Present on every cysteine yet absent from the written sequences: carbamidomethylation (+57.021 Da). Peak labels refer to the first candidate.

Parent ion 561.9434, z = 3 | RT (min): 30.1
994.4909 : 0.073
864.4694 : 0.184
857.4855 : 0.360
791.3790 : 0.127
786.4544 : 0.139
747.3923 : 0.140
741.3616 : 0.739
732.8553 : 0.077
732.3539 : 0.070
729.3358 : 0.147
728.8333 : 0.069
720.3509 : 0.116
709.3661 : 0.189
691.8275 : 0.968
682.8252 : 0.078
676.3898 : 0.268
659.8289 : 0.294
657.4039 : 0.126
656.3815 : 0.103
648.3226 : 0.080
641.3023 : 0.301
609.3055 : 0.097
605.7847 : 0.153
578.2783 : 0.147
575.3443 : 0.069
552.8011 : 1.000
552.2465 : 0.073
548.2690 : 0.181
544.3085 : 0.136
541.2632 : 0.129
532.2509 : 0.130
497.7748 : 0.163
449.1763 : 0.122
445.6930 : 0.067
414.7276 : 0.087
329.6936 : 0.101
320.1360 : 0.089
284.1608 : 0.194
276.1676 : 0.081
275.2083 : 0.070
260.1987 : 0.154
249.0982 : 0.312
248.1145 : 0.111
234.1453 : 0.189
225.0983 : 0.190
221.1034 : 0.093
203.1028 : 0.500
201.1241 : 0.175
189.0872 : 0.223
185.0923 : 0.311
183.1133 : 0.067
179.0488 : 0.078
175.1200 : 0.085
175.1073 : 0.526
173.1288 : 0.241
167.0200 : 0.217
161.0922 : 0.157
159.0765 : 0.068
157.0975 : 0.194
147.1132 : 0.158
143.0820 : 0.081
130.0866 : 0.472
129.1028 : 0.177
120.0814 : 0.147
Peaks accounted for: 129.10 y1-H2O, 130.09 y1-NH3, 147.11 y1, 175.11 a2, 185.09 b2-H2O, 203.10 b2, 234.15 y2, 284.16 b3-H2O, 548.27 y9²⁺, 605.78 y10²⁺, 609.31 y11-CH4SO²⁺, 641.30 y11²⁺, 659.83 y12-CH4SO²⁺, 682.83 y12-H2O²⁺, 691.83 y12²⁺, 709.37 y13-CH4SO²⁺, 732.35 y13-H2O²⁺, 732.86 y13-NH3²⁺, 741.36 y13²⁺, 994.49 y8
Hits:
1) TTVTADTNEKEM(+15.99)ISK (0.99)
Mods: oxidation on M12 | Precursor mass error: +3.0 ppm | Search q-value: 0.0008 | Source protein: 26S proteasome non-ATPase regulatory subunit 6 (WBGene00101294, A0A2A6BYG3) | Position in protein: 879-893 | Neutral mass: 1682.808 Da

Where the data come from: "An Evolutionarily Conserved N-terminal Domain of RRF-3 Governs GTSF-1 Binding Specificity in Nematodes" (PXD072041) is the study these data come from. Species listed for the study: Caenorhabditis briggsae and Pristionchus pacificus. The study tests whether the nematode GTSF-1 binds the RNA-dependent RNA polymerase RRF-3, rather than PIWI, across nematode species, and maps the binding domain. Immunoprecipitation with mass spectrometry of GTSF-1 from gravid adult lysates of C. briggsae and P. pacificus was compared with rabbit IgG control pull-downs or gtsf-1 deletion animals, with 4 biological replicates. Experimental condition: material: whole animals (gravid adults); genotype: wild type; treatment: IgG control (rabbit IgG); time: adult; extract: immunoprecipitation. Protein cleavage by trypsin. Acquisition details: instrument Q Exactive Plus, fragmentation HCD.